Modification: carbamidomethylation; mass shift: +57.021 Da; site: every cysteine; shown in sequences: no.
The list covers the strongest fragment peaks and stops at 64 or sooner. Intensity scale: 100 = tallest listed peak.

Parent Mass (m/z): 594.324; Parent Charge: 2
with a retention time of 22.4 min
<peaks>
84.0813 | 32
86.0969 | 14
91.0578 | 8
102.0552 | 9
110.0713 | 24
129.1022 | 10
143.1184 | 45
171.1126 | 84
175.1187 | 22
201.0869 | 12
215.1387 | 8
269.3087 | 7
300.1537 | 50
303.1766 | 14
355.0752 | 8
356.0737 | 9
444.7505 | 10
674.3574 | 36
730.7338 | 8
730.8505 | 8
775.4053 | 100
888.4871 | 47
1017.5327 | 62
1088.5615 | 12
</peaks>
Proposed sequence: VAEITK[GG]EQR (prob. 99%)
Elemental formula: C49H86N16O18; Cleavages seen: 7 of 8; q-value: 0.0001; Protein match: DISP complex protein LRCH3 (Lrch3, Q8BVU0); Order not fixed by the main ion series: K6-E7
Fragment matches: y1 at 175.1187 | y2 at 303.1766 | y4 at 674.3574 | y5 at 775.4053 | y6 at 888.4871 | y6++ at 444.7505 | y7 at 1017.5327 | y8 at 1088.5615 | b2 at 171.1126 | b3 at 300.1537 | a2 at 143.1184 | int AE at 201.0869 | int IT at 215.1387 | immonium L/I at 86.0969 | immonium E at 102.0552

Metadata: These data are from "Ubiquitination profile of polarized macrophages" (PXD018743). The sample analysed here came from Mus musculus. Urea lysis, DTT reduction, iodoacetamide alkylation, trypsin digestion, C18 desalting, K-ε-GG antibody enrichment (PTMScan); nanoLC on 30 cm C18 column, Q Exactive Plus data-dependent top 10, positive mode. Recorded for this sample: material: macrophages; treatment: lipopolysaccharide; extract: K-ε-GG ubiquitin remnant peptide enrichment. Proteolytic enzyme: trypsin. Peptide fragmentation: HCD.